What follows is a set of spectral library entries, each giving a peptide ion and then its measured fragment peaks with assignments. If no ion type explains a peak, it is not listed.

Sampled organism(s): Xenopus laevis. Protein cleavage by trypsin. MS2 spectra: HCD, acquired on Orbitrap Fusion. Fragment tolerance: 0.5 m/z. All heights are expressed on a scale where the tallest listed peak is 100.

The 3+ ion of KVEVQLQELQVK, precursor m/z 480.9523
129.05:100 <y1-H2O>
616.21:60 <y5>
357.22:54 <b3>
456.25:53 <b4>
147.10:51 <y1>
584.28:51 <b5>
744.31:39 <y6>
487.29:37 <y4>
374.15:35 <y3>
246.18:33 <y2>
339.19:26 <b3-H2O>
228.16:26 <b2>
567.21:24 <b5-NH3>
585.25:20 <b5 M+1>
617.29:18 <y5 M+1>
857.41:16 <y7>
745.39:14 <y6 M+1>
697.36:13 <b6>
ID confidence: high, 99%

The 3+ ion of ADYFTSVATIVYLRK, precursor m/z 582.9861
136.07:100 <imm(Y)>
678.36:39 <y5>
187.16:36 <b2>
963.57:36 <y8>
892.54:33 <y7>
964.54:20 <y8 M+1>
791.48:19 <y6>
579.33:18 <y4>
159.04:18 <a2>
699.55:15 <y12 2+>
575.46:15 <y10 2+>
893.55:14 <y7 M+1>
679.38:14 <y5 M+1>
625.74:14 <y11 2+>
120.18:13 <imm(F)>
1149.76:12 <y10>
1062.72:10 <y9>
416.18:10 <y3>
792.45:9 <y6 M+1>
1250.78:8 <y11>
1251.74:7 <y11 M+1>
ID confidence: high, 99%

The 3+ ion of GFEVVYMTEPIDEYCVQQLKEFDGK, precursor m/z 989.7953
956.89:100 <y16 2+>
334.07:51 <b3>
1218.93:40 <y20 2+>
205.10:40 <b2>
433.18:34 <b4>
177.04:31 <a2>
204.10:21 <y2>
1137.32:17 <y19 2+>
1071.85:17 <y18 2+>
136.17:16 <imm(Y)>
723.42:15 <y6>
466.23:15 <y4>
1021.14:13 <y17 2+>
908.42:11 <y15 2+>
532.18:10 <b5>
851.21:10 <y14 2+>
434.23:10 <b4 M+1>
596.27:10 <y10 2+>
595.20:9 <y5>
ID confidence: high, 99%